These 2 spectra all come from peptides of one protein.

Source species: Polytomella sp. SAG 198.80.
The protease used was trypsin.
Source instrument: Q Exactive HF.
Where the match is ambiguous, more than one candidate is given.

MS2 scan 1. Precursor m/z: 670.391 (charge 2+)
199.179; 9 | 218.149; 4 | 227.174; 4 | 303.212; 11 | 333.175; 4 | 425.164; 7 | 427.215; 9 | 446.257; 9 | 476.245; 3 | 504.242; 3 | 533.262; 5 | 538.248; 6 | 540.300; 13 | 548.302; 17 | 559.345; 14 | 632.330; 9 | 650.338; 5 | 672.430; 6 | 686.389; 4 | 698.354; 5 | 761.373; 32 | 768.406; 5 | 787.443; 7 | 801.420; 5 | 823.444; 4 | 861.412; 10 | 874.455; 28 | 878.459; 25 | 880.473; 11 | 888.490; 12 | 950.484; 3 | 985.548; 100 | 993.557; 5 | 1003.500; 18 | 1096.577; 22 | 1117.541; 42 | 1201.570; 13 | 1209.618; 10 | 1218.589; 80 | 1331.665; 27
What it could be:
1. LIQPTDIIIDAK (0.99)
Explained peaks: {"218.15": "y2+", "333.18": "y3+", "446.26": "y4+", "559.35": "y5+", "672.43": "y6+", "787.44": "y7+", "888.49": "y8+", "985.55": "y9+", "227.17": "b2+", "1096.58": "y10-NH3+", "548.30": "y10-H2O++", "650.34": "b6-H2O+", "199.18": "a2+", "427.22": "int PTDI", "540.30": "int PTDII"}

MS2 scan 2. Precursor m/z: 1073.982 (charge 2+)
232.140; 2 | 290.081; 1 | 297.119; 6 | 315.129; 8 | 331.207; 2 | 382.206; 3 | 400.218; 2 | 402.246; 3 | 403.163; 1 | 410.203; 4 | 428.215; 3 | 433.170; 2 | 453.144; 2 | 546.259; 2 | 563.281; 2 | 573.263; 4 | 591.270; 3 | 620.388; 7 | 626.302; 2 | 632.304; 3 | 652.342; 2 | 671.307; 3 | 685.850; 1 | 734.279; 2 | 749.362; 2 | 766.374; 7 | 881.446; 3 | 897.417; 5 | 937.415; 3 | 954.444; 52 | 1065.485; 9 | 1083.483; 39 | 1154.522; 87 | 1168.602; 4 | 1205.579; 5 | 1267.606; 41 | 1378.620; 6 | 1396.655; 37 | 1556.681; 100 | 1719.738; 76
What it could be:
1. EANLYC[Carbamidomethyl]EIAEGMNSYAVGR (0.99)
Explained peaks: {"232.14": "y2+", "331.21": "y3+", "402.25": "y4+", "652.34": "y6+", "766.37": "y7+", "897.42": "y8+", "954.44": "y9+", "1083.48": "y10+", "1154.52": "y11+", "1267.61": "y12+", "1396.66": "y13+", "1556.68": "y14+", "1719.74": "y15+", "315.13": "b3+", "428.22": "b4+", "591.27": "b5+", "749.36": "y7-NH3+", "937.42": "y9-NH3+", "1378.62": "y13-H2O+", "297.12": "b3-H2O+", "410.20": "b4-H2O+", "573.26": "b5-H2O+", "734.28": "b6-NH3+", "400.22": "a4+", "563.28": "a5+", "290.08": "int C[Carbamidomethyl]E", "403.16": "int C[Carbamidomethyl]EI", "453.14": "int YC[Carbamidomethyl]E"}

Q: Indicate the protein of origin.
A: Probable N-acetyl-gamma-glutamyl-phosphate reductase, chloroplastic (PPAR00522_LOCUS6612, A0A7S0URU5, Polytomella parva).

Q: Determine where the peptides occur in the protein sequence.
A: LIQPTDIIIDAK (198-209), EANLYCEIAEGMNSYAVGR (221-239).

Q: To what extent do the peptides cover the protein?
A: 8% (31 of 377 residues).